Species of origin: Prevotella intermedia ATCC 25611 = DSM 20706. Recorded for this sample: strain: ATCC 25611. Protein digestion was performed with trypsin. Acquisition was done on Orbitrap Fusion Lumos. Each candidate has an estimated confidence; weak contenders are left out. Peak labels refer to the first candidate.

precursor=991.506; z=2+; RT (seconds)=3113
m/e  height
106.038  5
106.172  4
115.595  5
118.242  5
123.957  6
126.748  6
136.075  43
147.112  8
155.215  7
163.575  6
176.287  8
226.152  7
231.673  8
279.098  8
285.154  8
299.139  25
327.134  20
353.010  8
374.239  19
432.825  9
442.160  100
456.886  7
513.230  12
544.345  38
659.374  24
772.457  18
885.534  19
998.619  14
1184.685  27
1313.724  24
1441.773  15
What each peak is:
* 147.112 = y1
* 374.239 = y3
* 544.345 = y5
* 659.374 = y6
* 772.457 = y7
* 885.534 = y8
* 998.619 = y9
* 1184.685 = y11
* 1313.724 = y12
* 1441.773 = y13
* 327.134 = b2
* 442.160 = b3
* 299.139 = a2
* 279.098 = int. YD
* 285.154 = int. GIN
* 136.075 = Imm-Y
ID: YYDVQEGEILIDGINIK, probability 0.99
PTMs: none | Elemental formula: C90H140N20O30 | Intensity explained: 80% | Cleavages seen: 12 of 16 | Residues whose order the peaks leave open: G7-E8, G13-I14, N15-I16